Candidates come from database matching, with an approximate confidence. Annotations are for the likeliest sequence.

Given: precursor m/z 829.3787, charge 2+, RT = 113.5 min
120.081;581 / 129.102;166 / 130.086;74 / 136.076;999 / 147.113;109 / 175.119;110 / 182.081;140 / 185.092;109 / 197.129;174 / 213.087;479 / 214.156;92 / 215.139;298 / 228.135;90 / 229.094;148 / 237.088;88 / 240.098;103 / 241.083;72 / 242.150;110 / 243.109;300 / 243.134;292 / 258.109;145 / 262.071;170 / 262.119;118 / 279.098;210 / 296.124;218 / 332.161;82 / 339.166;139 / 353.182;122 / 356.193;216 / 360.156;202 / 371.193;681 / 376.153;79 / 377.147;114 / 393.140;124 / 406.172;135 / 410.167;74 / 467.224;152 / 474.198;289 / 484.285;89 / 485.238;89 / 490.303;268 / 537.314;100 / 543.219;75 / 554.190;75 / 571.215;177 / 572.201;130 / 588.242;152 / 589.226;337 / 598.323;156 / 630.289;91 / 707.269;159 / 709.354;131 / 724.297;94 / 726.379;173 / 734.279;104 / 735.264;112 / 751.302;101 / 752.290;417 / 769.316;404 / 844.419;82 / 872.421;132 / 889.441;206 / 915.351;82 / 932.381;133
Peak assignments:
immonium F 120.081
immonium Y 136.076
y1 182.081
PD-CO internal 185.092
PD internal 213.087
QL-CO internal 214.156
a2 215.139
LN internal 228.135
NN internal 229.094
EQ-H2O internal 240.098
QL internal 242.150
NQ internal 243.109
b2 243.134
EQ internal 258.109
FN internal 262.119
y2-NH3 279.098
y2 296.124
b3-H2O 353.182
QLN internal 356.193
PDF internal 360.156
b3 371.193
YPD internal 376.153
DFN internal 377.147
y3-NH3 393.140
NQY internal 406.172
y3 410.167
PDFN internal 474.198
EQLN internal 485.238
PDFNN internal 588.242
b5 598.323
b6-NH3 709.354
b6 726.379
y6-H2O 751.302
y6-NH3 752.290
y6 769.316
b7-NH3 872.421
b7 889.441
y7-NH3 915.351
y7 932.381
Putative peptide: LEQLNQYPDFNNY (very strong, 99%)
Molecular formula: C75H104N18O25
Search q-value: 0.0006
Protein match: Transportin-1 (TNPO1, Q92973)
Species: Homo sapiens
Precursor neutral mass: 1656.743 Da
Cleavage: one end was not made by the enzyme

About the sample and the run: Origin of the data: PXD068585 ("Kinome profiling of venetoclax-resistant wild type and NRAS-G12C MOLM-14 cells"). Sample source (organism): Homo sapiens. Recorded for this sample: strain: MOLM-14; material: cells; genotype: NRAS G12C; extract: multiplexed kinase inhibitor bead enrichment. Protease used: trypsin. Data were collected with HCD fragmentation on Q Exactive HF.